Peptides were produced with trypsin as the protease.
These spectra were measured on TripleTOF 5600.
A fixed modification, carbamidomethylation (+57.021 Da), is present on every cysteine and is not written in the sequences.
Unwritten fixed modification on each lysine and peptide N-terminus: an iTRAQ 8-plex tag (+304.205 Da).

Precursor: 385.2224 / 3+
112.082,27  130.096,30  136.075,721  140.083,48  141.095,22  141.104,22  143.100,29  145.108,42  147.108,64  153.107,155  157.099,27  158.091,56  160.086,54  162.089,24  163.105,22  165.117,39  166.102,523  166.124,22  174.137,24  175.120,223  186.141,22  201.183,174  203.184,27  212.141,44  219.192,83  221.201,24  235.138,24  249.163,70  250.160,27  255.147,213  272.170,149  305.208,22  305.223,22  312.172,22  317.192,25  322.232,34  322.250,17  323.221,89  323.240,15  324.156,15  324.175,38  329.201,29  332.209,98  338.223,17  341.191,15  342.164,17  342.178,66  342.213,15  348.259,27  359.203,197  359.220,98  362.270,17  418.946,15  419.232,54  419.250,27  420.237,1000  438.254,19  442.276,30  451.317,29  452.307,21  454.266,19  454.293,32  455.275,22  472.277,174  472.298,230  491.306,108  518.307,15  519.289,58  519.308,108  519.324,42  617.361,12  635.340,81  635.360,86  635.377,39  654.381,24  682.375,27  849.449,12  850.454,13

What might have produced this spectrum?
DVYLSPR
Conf.: 0.99

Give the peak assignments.
136.075 Y immonium | 158.091 y1-NH3 | 175.120 y1 | 255.147 y2-NH3 | 272.170 y2 | 341.191 y3-H2O | 342.178 y3-NH3 | 359.203 y3 | 420.237 b1 | 491.306 a2 | 519.308 b2 | 635.360 y5 | 654.381 a3 | 682.375 b3